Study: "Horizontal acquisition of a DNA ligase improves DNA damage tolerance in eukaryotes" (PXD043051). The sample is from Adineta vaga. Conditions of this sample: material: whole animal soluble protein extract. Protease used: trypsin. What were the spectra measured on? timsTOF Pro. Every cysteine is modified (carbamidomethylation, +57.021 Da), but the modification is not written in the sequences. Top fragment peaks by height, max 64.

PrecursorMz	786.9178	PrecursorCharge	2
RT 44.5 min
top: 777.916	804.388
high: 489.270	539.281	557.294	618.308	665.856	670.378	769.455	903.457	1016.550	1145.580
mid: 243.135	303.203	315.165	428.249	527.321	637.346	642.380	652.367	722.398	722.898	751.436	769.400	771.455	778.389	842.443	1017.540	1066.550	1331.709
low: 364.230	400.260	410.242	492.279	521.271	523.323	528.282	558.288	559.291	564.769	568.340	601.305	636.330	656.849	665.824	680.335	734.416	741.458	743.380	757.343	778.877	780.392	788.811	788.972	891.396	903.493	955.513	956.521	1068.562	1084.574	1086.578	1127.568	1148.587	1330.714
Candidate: unidentified
Precursor neutral mass: 1571.821 Da